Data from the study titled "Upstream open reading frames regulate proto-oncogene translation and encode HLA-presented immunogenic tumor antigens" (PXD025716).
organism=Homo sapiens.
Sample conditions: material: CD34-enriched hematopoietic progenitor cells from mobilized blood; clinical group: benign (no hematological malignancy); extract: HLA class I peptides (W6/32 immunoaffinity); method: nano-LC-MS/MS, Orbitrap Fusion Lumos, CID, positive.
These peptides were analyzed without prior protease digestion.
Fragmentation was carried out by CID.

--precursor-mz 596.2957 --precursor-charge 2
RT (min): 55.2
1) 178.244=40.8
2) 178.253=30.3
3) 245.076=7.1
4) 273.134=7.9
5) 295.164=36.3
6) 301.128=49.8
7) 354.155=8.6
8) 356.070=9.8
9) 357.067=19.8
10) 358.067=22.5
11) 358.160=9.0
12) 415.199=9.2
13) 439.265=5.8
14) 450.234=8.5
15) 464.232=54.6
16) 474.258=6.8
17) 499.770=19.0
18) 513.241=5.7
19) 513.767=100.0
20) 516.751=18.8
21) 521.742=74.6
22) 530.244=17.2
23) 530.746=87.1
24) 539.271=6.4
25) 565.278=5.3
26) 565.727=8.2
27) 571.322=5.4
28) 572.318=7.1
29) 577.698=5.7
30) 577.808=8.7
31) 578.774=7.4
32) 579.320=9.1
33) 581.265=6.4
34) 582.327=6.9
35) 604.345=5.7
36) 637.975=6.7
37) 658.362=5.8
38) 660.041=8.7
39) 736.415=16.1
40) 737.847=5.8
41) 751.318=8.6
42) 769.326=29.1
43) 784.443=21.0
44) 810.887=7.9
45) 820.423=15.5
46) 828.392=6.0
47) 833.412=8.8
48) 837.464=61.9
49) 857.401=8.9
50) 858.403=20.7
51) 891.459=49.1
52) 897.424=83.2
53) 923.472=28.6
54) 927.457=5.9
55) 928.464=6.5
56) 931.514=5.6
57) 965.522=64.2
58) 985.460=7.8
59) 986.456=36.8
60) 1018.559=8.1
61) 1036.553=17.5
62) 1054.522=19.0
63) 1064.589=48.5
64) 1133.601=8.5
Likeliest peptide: HYAYSFKYL (confidence 0.99)
Calculated monoisotopic mass: 1190.5760 Da
Error: +0.7 ppm
Intensity explained: 35%
Cleavages seen: 6 of 8
Observed mass: 1190.577 Da
Order taken from the database: Y4-F6
Peaks accounted for: y2 at 295.16; y6 at 820.42; y7 at 891.46; y8 at 1054.52; b2 at 301.13; b6 at 769.33; b7 at 897.42; b8 2+ at 530.75; b3-H2O at 354.16; b6-H2O at 751.32; b8-H2O 2+ at 521.74; a2 at 273.13
Another precursor seems to contribute: KVQTFPFLGR (2+), giving b5 at 604.35; y6 at 736.42; y7 at 837.46; y8 at 965.52; y9 at 1064.59